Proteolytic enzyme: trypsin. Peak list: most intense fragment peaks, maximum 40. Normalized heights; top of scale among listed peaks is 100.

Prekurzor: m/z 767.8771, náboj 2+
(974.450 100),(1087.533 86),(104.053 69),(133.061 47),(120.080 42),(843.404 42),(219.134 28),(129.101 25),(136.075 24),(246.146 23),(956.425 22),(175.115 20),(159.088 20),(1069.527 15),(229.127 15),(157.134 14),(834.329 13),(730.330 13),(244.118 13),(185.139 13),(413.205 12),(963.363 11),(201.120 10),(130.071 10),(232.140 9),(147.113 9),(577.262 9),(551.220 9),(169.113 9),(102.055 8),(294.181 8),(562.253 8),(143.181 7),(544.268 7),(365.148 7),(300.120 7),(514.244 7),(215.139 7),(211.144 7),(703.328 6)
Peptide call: LPSDITTDMLMAIN
Est. probability: 99%
Molecular formula: C65H111N15O23S2 | Calculated monoisotopic mass: 1533.7419 Da | Cleavages seen: 7 of 13 | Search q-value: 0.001 | Precursor neutral mass: 1533.740 Da | Cleavage: one end was not made by the enzyme
Peak assignments: b9 at 974.450, b10 at 1087.533, M immonium at 104.053, y1 at 133.061, b8 at 843.404, y2 at 246.146, b10-H2O at 1069.527, b4 at 413.205, internal-PSD at 300.120, internal-IT at 215.139, b2 at 211.144